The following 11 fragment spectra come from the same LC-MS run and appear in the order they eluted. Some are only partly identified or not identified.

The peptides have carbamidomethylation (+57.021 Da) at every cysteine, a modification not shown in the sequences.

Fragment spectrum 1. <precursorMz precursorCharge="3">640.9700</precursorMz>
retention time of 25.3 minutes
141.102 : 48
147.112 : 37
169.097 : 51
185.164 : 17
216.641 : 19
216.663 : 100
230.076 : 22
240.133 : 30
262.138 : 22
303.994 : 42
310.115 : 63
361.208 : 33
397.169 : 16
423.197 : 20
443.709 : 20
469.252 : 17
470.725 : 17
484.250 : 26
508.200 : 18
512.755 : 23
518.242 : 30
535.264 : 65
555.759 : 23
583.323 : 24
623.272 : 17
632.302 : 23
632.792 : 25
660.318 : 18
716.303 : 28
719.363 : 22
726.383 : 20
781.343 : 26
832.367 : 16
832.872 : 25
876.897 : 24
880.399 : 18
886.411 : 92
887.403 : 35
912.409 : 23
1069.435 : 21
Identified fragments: y1 at 147.11 | y2 at 262.14 | y3 at 361.21 | y6 at 660.32 | y8 at 886.41 | y8^2 at 443.71 | y16^2 at 876.90 | y17^2 at 912.41 | b2 at 169.10 | b3 at 240.13 | b10^2 at 518.24 | y15-18^2 at 832.37 | y15-17^2 at 832.87 | b8-18 at 781.34 | b9-18 at 880.40 | a2 at 141.10
Potential peptides: {"PAAQQESSVHPESPDVDK": "90%"}
Formula: C80H125N23O32; Precursor error: +1.1 ppm; Backbone bonds with an ion: 8 of 17; Measured neutral mass: 1919.888 Da

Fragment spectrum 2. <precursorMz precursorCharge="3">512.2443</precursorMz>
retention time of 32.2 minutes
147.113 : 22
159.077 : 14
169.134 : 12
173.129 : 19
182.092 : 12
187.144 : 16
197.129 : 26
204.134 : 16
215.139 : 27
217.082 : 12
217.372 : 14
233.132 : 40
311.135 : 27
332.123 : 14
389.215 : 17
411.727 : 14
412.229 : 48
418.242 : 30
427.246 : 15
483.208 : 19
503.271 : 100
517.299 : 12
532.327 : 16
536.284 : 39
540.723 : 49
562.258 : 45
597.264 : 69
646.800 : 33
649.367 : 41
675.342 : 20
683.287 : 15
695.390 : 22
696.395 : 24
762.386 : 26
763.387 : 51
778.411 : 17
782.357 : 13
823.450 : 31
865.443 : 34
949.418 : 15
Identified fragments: y1 at 147.11 | y2 at 204.13 | y8^2 at 483.21 | y9^2 at 540.72 | y10^2 at 597.26 | y11^2 at 646.80 | a2 at 215.14
Potential peptides: {"ELVLDNCRSN(+0.98)EGK": "65%", "ELVLDN(+0.98)CRSNEGK": "30%"}
The peaks do not settle the modification site.
Measured neutral mass: 1533.711 Da

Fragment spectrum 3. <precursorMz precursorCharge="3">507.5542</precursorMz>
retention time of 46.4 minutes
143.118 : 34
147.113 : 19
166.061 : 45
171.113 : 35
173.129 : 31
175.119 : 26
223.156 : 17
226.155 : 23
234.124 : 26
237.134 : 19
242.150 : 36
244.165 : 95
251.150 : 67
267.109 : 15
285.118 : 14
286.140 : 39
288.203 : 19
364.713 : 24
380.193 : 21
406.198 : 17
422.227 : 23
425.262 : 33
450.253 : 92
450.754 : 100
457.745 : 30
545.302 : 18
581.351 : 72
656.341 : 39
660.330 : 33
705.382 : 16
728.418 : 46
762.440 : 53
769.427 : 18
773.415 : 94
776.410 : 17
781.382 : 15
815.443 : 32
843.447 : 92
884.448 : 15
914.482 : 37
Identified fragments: y2 at 285.12 | y2-18 at 267.11
Potential peptides: {"ITTACHEFFEHE": "45%", "something unlisted": "55%"}
Measured neutral mass: 1519.641 Da

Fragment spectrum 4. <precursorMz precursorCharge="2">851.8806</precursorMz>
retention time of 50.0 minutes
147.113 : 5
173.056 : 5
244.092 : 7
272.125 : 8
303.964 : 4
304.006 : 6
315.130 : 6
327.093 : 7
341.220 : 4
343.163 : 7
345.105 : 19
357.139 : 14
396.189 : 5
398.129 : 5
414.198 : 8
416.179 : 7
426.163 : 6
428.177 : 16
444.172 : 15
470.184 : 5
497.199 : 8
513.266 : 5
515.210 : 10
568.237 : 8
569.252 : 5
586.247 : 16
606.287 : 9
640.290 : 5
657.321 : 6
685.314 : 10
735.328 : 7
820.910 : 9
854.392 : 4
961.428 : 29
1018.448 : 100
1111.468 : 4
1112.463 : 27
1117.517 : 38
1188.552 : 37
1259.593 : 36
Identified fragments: y1 at 147.11 | y5 at 606.29 | y6 at 735.33 | y8 at 961.43 | y9 at 1018.45 | y10 at 1117.52 | y11 at 1188.55 | y12 at 1259.59 | b2 at 173.06 | b4 at 345.11 | b5 at 444.17 | b6 at 515.21 | b7 at 586.25 | b8 at 685.31 | b4-18 at 327.09 | b5-18 at 426.16 | b6-18 at 497.20 | b7-18 at 568.24 | a5 at 416.18 | a8 at 657.32 | int GDV at 272.13 | int VAAV at 341.22 | int GDVA at 343.16
Potential peptides: {"GDGDVAAVGPEEGSWEK": "99%"}
Formula: C72H107N19O29; Precursor error: -0.9 ppm; Backbone bonds with an ion: 10 of 16; Measured neutral mass: 1701.747 Da

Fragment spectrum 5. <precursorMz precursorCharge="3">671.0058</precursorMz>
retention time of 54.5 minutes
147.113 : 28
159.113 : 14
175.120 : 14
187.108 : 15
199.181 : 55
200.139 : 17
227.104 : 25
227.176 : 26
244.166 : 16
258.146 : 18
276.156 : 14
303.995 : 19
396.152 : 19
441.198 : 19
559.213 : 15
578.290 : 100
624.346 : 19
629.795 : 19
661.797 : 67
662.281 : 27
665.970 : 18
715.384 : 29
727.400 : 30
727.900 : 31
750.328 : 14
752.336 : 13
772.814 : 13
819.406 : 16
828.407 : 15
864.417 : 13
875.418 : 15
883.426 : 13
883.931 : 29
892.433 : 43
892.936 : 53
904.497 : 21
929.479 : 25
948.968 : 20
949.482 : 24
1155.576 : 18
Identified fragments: y1 at 175.12 | y8 at 904.50 | y14^2 at 828.41 | y15^2 at 892.94 | y16^2 at 949.48 | b2 at 227.18 | y14-18^2 at 819.41 | y15-18^2 at 883.93 | a2 at 199.18
Potential peptides: {"ILEQEN(+0.98)EHLNQTVSSLR": "40%", "ILEQ(+0.98)ENEHLNQTVSSLR": "15%", "something unlisted": "45%"}
The peaks do not settle the modification site.
Measured neutral mass: 2009.996 Da

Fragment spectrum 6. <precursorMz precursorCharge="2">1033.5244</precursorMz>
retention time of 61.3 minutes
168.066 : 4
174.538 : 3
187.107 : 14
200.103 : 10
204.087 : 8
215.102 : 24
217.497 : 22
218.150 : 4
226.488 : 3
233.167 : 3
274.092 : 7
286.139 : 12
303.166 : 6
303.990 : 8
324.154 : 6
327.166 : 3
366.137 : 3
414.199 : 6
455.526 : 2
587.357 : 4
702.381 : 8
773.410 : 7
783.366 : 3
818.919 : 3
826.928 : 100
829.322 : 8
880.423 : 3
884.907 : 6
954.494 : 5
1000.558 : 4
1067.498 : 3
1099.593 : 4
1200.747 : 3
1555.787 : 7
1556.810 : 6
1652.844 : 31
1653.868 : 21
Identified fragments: y2 at 218.15 | y6 at 587.36 | y7 at 702.38 | y8 at 773.41 | y10 at 1000.56 | y11 at 1099.59 | y15 at 1555.79 | y16 at 1652.84 | y16^2 at 826.93 | b2 at 215.10 | b3 at 286.14 | b4 at 414.20 | a2 at 187.11 | int AQ at 200.10 | int PPE at 324.15
Potential peptides: {"DVAQPPETEVNLAN(+0.98)NAALAK": "85%", "DVAQPPETEVNLANN(+0.98)AALAK": "10%"}
The peaks do not settle the modification site.
Formula: C88H144N24O33; Precursor error: +0.7 ppm; Backbone bonds with an ion: 10 of 19; Measured neutral mass: 2065.034 Da

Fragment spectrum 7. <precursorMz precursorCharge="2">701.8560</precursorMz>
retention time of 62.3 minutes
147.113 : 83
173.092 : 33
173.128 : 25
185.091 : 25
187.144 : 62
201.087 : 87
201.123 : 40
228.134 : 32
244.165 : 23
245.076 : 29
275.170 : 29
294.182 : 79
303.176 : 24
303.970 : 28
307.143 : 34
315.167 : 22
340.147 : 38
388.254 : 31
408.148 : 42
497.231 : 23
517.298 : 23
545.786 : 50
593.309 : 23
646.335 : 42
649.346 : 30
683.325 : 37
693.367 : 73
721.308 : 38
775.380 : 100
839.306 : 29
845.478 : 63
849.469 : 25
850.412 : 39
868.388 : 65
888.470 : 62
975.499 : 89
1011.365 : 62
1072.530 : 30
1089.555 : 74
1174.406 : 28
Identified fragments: y1 at 147.11 | y2 at 275.17 | y3 at 388.25 | y4 at 517.30 | y5 at 646.34 | y6 at 775.38 | y7 at 888.47 | y8 at 975.50 | y9 at 1089.56 | b2 at 201.09 | y9-17 at 1072.53 | y10-17^2 at 593.31 | b5-18 at 497.23 | b8-18 at 868.39 | a2 at 173.09 | int SL-28 at 173.13 | int SL at 201.12 | int LN at 228.13 | int LNS at 315.17
Potential peptides: {"EALNSLEEEIQK": "99%"}
Formula: C59H99N15O24; Precursor error: -0.9 ppm; Backbone bonds with an ion: 10 of 11; Measured neutral mass: 1401.697 Da

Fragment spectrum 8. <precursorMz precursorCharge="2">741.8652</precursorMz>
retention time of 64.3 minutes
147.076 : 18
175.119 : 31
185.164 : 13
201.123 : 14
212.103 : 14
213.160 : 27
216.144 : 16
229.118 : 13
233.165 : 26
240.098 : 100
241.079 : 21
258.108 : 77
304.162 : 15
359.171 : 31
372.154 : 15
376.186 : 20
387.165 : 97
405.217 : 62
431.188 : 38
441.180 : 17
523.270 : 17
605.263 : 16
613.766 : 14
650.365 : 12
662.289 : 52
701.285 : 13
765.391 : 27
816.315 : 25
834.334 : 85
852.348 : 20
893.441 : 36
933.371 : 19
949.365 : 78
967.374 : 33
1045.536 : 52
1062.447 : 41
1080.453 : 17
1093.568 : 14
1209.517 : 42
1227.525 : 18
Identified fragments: y1 at 175.12 | y5 at 650.37 | y6 at 765.39 | y7 at 893.44 | y9 at 1093.57 | b3-18 at 372.15
Potential peptides: {"EIM(+15.99)SLQN(+0.98)SFQLR": "80%", "something unlisted": "20%"}
Measured neutral mass: 1481.716 Da

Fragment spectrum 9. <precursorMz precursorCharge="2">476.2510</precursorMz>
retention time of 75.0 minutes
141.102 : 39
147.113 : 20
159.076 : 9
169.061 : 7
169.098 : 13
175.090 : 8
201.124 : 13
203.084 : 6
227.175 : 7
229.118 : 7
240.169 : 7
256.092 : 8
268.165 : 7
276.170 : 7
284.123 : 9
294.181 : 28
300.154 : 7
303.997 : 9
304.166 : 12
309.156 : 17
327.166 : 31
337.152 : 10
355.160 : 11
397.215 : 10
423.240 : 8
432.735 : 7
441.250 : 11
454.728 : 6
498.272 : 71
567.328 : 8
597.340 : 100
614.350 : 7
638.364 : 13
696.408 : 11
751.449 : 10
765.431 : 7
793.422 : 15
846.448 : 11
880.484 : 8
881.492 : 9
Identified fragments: y1 at 147.11 | y2 at 294.18 | y3 at 441.25 | y4 at 498.27 | y5 at 597.34 | y6 at 696.41 | b2 at 169.06 | b3 at 256.09 | b4 at 355.16 | y2-18 at 276.17 | y3-18 at 423.24 | y7-18 at 765.43 | b4-18 at 337.15 | a4 at 327.17 | int AS at 159.08 | int VGF at 304.17
Potential peptides: {"D(-18.01)ASVVGFFK": "65%", "DAS(-18.01)VVGFFK": "20%"}
The peaks do not settle the modification site.
Measured neutral mass: 950.487 Da

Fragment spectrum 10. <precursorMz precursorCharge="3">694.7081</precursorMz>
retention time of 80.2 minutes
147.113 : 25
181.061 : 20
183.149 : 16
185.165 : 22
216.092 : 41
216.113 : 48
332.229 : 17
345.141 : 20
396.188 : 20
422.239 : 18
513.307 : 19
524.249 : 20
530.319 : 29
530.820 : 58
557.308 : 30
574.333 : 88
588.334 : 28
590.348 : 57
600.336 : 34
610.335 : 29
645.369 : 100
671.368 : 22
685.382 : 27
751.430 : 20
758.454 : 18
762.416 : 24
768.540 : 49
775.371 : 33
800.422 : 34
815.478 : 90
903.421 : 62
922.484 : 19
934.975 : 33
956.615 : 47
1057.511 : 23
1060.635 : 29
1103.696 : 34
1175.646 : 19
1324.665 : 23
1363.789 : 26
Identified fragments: y6 at 574.33 | y7 at 645.37 | y8 at 758.45 | y9 at 815.48 | y11^2 at 513.31 | y13^2 at 590.35 | y17^2 at 751.43 | b5 at 396.19 | b6 at 524.25 | b9 at 775.37 | b13 at 1057.51 | b16 at 1324.67 | y6-17 at 557.31 | int PGPLG at 422.24
Potential peptides: {"GAP(+15.99)GPQGPPGAPGPLGIAGLTGAR": "35%", "something unlisted": "65%"}
Measured neutral mass: 2081.102 Da

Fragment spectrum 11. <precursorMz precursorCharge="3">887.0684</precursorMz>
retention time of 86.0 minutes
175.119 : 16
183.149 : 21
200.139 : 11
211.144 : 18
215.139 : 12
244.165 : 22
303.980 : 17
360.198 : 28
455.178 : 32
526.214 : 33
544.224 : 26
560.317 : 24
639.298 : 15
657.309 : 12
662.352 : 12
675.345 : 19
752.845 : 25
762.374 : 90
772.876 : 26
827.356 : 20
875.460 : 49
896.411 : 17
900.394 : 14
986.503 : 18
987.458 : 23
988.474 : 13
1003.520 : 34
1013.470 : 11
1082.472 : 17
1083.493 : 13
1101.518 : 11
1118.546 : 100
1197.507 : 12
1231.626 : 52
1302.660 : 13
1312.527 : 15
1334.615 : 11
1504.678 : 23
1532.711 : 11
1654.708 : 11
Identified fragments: y1 at 175.12 | y7 at 896.41 | y9 at 1082.47 | y10 at 1197.51 | y11 at 1312.53 | y14^2 at 827.36 | b9-18 at 987.46
Potential peptides: {"SQHFFATSVPLMDDGEDNTLYDR via the M+1 peak": "90%"}
Formula: C115H168N30O41S; Backbone bonds with an ion: 6 of 22; Measured neutral mass: 2658.183 Da (M+1 peak)

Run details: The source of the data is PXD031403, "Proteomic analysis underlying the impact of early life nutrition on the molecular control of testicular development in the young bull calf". The analysed material came from Bos taurus. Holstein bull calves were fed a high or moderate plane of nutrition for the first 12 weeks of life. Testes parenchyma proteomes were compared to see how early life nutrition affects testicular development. Sample conditions: material: testes parenchyma. Proteins were digested with trypsin. The instrument was Q Exactive, and the fragmentation method was HCD.